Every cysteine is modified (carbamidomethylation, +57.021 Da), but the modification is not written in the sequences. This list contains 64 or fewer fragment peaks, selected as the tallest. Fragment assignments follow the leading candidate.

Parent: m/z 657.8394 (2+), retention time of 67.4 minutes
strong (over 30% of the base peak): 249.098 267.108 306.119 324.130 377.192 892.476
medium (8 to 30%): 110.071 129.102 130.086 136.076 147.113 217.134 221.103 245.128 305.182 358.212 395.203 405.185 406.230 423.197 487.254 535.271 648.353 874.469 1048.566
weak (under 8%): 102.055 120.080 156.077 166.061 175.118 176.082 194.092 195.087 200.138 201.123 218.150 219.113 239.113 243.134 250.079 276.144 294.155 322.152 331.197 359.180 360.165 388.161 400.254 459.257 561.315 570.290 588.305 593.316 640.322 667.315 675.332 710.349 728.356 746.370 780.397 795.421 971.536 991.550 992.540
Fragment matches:
102.055 a1
110.071 imm. H
120.080 imm. F
129.102 y1-H2O
130.086 y1-NH3
147.113 y1
195.087 int. HG
200.138 y2-H2O
201.123 y2-NH3
217.134 int. PF-CO
218.150 y2
239.113 a2
243.134 int. LE
245.128 int. PF
249.098 b2-H2O
267.108 b2
294.155 int. HGV
305.182 y3
306.119 b3-H2O
324.130 b3
358.212 int. PFL
395.203 a4
405.185 b4-H2O
406.230 y4
423.197 b4
487.254 int. PFLE
535.271 y5
588.305 int. PFLET
593.316 y11++
648.353 y6
667.315 b6
675.332 int. PFLETS
780.397 b7
795.421 y7
874.469 y8-H2O
892.476 y8
991.550 y9
1048.566 y10
First choice: EHGVPFLETSAK
P(correct): 0.99
Calculated monoisotopic mass: 1313.6616 Da; Explained intensity: 80%; Bonds covered: 11 of 11; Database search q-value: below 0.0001; Organism: Mytilus edulis; Observed mass: 1313.664 Da; Residues whose order the peaks leave open: none

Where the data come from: This sample is of Mytilus edulis origin. Digestion was done with trypsin. The data come from Q Exactive.